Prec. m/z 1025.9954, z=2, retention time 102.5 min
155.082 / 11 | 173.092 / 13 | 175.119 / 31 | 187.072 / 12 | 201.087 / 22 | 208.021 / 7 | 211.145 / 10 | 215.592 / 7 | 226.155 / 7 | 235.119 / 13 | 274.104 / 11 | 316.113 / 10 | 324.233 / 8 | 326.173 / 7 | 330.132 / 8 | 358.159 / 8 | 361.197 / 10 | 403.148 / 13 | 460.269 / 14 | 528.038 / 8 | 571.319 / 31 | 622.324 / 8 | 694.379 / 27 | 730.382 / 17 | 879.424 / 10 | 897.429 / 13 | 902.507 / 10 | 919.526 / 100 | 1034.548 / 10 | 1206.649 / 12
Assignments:
a2+	173.09
y1+	175.12
int(GE)	187.07
b2+	201.09
int(PK)	226.16
int(PH)	235.12
int(ESG)	274.10
int(GEE)	316.11
b3+	330.13
y2+	361.20
int(EESG)	403.15
y3+	460.27
y5+	694.38
y7-NH3+	902.51
y7+	919.53
y8+	1034.55
y10+	1206.65
Putative peptide: AEESGEEITADPKPHVWR (99%)
Modified residues: none; Molecular formula: C89H135N25O31; Precursor error: +0.3 ppm; Explained intensity: 69%; Bond coverage: 9 of 17; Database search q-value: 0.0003; Protein match: Flagellar radial spoke protein 1 (RSP1, Q27YU0); Position in protein: 509-526; Protein's organism: Chlamydomonas reinhardtii

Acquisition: Biological source: Chlamydomonas reinhardtii. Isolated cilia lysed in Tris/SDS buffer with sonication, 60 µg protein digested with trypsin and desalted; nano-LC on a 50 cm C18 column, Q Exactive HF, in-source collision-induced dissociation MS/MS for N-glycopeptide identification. Recorded for this sample: strain: M32; genotype: wild type; material: isolated cilia. The protease here was trypsin. The instrument in this experiment was Q Exactive HF; ions were fragmented by HCD.